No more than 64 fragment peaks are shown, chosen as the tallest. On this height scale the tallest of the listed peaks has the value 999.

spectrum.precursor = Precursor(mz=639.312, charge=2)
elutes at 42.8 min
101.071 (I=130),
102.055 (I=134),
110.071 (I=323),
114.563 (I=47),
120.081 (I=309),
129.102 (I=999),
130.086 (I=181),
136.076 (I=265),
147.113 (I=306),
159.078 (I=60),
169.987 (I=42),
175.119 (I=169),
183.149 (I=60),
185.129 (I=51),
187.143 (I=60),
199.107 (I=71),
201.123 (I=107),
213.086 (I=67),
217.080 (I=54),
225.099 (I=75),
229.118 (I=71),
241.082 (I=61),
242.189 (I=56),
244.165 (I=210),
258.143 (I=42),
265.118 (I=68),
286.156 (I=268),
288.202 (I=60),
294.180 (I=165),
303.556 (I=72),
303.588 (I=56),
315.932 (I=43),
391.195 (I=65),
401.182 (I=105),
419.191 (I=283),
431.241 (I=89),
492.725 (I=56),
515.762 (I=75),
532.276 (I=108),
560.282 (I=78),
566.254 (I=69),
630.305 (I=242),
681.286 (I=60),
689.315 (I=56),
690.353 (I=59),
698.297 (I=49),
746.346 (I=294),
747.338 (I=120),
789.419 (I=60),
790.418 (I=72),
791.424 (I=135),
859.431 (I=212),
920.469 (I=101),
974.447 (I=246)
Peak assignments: 129.10 [y1-H2O], 110.07 [immonium H], 120.08 [immonium F], 147.11 [y1], 746.35 [y6], 419.19 [b3], 286.16 [b2-H2O], 974.45 [y8], 630.31 [precursor-H2O²⁺], 859.43 [y7], 130.09 [y1-NH3], 294.18 [y2], 102.06 [immonium E], 532.28 [b4], 201.12 [internal DL-CO], 401.18 [b3-H2O], 431.24 [y3], 560.28 [y4], 229.12 [internal DL], 566.25 [b9²⁺], 391.20 [a3], 689.32 [y5], 492.73 [b8²⁺]
Leading candidate: [Formyl]-FKDLGEEHFK
ID confidence: highly likely
Elemental formula: C59H84N14O18
Intensity explained: 65%
Backbone bonds with an ion: 8 of 9
Protein match: Albumin (ALB, P02769)
Protein positions: 35-44
Neutral mass: 1276.609 Da
Order taken from the database: F1-K2

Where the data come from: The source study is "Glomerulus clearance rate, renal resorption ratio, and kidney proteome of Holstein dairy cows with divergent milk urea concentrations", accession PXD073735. In terms of species, the sample is from Bos taurus. The proteins were cleaved with trypsin. Instrument: Q Exactive HF.